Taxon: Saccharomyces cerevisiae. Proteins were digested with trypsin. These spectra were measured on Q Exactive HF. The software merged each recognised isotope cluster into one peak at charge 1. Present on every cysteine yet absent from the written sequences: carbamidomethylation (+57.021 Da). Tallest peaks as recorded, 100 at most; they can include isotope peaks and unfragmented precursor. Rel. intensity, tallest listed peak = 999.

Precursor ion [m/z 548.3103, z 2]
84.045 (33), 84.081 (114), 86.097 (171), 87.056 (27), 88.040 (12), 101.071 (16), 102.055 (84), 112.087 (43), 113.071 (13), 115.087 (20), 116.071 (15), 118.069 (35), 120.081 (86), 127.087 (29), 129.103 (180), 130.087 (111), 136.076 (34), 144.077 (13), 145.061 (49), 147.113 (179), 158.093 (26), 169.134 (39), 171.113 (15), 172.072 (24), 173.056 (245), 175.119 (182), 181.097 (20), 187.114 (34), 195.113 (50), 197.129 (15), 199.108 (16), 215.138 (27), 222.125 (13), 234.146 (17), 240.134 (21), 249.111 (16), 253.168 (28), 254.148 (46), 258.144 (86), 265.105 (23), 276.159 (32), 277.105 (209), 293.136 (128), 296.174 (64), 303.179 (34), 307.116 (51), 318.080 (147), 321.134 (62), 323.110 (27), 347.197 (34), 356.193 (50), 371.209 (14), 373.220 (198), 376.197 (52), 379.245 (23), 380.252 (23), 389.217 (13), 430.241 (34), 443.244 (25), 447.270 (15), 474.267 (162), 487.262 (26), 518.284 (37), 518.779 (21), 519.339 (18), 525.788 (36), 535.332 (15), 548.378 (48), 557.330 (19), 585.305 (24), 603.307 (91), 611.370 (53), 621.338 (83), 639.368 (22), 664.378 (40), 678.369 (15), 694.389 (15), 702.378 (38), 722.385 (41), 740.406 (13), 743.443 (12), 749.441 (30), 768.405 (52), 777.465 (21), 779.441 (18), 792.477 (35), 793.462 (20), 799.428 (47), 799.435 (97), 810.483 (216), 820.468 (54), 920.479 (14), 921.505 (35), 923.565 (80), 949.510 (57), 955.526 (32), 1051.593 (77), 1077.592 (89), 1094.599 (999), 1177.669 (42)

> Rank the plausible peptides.
[+43.0058]-ELPRPLAEK
ID confidence: 85%
Runners-up: something unlisted, 15%

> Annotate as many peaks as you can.
immonium E-H2O	84.045
immonium K-NH3	84.081
immonium L/I	86.097
immonium E	102.055
immonium R-NH3	112.087
y1-H2O	129.103
y1-NH3	130.087
a1	145.061
y1	147.113
b1	173.056
a2	258.144
y2	276.159
y3	347.197
PRPLA internal	535.332
y5	557.330
PRPLAE internal	664.378
y7-H2O	792.477
y7-NH3	793.462
y7	810.483
b7	820.468
y8	923.565
b8	949.510

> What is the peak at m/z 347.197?
m/z 347.197 = y3; the last 3 residues (AEK), charge 1+.

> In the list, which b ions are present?
b1, b7 and b8.